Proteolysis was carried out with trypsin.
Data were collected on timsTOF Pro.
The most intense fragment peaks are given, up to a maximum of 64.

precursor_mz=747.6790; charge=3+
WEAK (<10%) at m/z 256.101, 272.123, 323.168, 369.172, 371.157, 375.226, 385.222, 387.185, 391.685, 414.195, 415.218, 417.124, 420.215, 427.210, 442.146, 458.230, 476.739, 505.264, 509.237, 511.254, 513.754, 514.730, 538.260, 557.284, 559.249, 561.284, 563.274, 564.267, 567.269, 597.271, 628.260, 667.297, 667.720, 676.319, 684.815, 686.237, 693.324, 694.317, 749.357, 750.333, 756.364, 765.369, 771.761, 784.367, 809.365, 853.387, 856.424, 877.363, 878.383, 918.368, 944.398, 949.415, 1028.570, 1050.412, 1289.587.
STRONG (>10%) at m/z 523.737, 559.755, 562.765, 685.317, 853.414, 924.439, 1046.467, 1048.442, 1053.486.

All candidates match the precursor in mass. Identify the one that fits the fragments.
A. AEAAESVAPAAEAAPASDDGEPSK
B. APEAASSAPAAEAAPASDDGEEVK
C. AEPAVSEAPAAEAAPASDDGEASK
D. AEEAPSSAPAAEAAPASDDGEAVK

B
How many b and y ions match? 1 for A, 13 for B, 2 for C and 0 for D.

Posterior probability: 0.99
Ions assigned: {"272.12": "int. EAA", "369.17": "b4", "371.16": "int. PASD", "375.23": "y3", "417.12": "int. DDGE", "509.24": "b6-18", "511.25": "int. PAAEAA", "514.73": "y10-18^2", "523.74": "y10^2", "559.25": "y11^2", "561.28": "y5", "667.30": "b8-18", "676.32": "y6", "685.32": "b8", "853.41": "b10", "878.38": "y8", "924.44": "b11", "949.42": "y9", "1046.47": "y10", "1053.49": "b12"}